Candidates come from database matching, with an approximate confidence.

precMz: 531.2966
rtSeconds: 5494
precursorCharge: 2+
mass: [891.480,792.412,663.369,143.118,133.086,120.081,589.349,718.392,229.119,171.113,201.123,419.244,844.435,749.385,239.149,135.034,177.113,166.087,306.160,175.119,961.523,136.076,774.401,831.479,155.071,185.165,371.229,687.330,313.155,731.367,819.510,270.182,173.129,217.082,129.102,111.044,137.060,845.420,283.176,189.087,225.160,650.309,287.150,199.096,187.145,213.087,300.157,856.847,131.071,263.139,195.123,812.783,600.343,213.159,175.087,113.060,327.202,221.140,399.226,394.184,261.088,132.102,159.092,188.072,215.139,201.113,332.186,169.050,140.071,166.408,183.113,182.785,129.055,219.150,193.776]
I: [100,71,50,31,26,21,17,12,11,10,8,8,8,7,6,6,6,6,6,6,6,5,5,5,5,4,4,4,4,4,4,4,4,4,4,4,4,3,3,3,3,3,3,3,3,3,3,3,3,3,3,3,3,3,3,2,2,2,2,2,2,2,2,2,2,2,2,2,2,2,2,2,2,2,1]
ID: AVVEMLIMR, almost certain, 99%
Monoisotopic mass: 1060.5773 Da | Mass error: +1.3 ppm | Intensity explained: 55% | Bonds covered: 6 of 8 | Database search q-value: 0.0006 | Neutral mass: 1060.579 Da | Stretches of unproven order: A1-V2, M5-L6
Assigned peaks: a2 (143.118); b2 (171.113); y1 (175.119); internal VE-CO (201.123); internal VE (229.119); internal EM (261.088); b3 (270.182); y2 (306.160); y5++ (332.186); a4 (371.229); b4 (399.226); y3 (419.244); y5 (663.369); y6-H2O (774.401); y6 (792.412); y7 (891.480)

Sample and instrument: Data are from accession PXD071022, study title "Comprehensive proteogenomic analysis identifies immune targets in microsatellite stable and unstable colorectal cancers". The sample was prepared from Homo sapiens. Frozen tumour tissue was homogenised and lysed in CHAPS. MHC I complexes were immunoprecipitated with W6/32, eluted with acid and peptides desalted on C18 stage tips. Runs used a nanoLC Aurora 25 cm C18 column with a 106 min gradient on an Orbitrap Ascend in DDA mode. Recorded for this sample: material: primary tumor tissue (colon); clinical group: colorectal adenocarcinoma; extract: HLA class I peptides (W6/32 immunoprecipitation). No protease digestion was performed before the peptides were measured. The instrument used was Orbitrap Ascend.